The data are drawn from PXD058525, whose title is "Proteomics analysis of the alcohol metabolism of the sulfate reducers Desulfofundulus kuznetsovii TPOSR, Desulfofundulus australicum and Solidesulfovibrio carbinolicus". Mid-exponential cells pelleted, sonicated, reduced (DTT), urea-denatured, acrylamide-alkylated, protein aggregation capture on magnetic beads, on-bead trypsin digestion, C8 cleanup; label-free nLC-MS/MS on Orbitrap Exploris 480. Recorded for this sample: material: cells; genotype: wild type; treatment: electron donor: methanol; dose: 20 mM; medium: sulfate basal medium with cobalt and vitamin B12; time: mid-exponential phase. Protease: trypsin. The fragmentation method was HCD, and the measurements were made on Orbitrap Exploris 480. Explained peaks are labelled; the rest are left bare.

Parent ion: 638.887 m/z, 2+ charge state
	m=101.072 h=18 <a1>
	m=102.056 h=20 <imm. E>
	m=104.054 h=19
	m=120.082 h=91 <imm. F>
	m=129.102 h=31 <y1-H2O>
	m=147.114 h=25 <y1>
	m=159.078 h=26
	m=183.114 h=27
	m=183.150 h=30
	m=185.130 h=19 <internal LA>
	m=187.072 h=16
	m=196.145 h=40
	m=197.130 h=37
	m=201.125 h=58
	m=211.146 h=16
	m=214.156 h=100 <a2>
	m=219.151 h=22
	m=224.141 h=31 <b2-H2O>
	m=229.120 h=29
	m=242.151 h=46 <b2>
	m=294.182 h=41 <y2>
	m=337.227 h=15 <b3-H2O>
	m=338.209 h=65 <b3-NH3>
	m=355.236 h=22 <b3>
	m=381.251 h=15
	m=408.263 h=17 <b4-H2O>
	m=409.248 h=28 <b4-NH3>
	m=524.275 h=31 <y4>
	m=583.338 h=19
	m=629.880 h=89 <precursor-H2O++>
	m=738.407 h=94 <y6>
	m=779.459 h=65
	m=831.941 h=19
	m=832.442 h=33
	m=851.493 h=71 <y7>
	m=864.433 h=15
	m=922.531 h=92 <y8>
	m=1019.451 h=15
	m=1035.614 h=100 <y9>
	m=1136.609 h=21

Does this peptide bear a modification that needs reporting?
No modification to report.

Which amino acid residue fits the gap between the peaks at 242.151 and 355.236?
The interval measures 113.085 and matches leucine or isoleucine (L/I), residue mass 113.084.

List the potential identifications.
QLLALTLTEFK
Confidence in the match: highly likely

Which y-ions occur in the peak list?
y1, y2, y4, y6, y7, y8 and y9.

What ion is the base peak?
That's y9 at m/z 1035.614, in other words the last 9 residues (LALTLTEFK), charge 1+.